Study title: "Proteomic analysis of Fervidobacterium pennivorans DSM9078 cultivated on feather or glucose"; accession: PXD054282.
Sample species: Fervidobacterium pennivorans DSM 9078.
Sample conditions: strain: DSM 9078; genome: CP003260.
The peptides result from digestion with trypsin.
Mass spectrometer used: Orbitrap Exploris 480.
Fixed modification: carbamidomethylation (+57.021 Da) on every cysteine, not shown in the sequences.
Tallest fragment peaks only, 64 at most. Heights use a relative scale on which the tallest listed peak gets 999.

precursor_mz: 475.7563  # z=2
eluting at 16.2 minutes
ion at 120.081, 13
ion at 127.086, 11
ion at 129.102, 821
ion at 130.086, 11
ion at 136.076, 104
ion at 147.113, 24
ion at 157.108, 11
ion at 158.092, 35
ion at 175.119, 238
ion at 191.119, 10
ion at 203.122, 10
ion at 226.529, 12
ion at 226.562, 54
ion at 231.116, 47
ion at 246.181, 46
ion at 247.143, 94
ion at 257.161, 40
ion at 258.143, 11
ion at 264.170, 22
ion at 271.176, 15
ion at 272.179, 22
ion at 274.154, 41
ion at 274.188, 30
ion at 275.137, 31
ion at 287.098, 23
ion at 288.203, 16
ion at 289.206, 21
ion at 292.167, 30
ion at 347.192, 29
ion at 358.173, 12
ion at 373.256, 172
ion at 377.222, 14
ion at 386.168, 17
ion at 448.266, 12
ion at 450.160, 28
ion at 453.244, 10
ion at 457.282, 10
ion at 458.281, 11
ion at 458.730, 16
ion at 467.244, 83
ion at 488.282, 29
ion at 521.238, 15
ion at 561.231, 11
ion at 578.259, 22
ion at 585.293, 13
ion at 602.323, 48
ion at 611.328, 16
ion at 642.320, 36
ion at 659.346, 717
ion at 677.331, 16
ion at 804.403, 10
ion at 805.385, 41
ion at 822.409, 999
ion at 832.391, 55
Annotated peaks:
175.119	y1+
274.188	y2+
373.256	y3+
488.282	y4+
602.323	y5+
659.346	y6+
822.409	y7+
292.167	b2+
578.259	b5+
677.331	b6+
157.108	y1-H2O+
158.092	y1-NH3+
257.161	y2-NH3+
585.293	y5-NH3+
642.320	y6-NH3+
804.403	y7-H2O+
805.385	y7-NH3+
274.154	b2-H2O+
275.137	b2-NH3+
561.231	b5-NH3+
264.170	a2+
467.244	parent-NH3++
287.098	internal GND
386.168	internal GNDV
450.160	internal YGND
136.076	imm Y
Candidates, best first:
1) KYGNDVVR	very high
Modified residues: none
Chemical formula: C41H67N13O13
Matched intensity: 66%
Bond coverage: 7 of 7
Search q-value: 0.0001
From protein: Methionine--tRNA ligase (metG, H9UC66)
Residues: 316-323
Organism: Fervidobacterium pennivorans
Order not fixed by the main ion series: none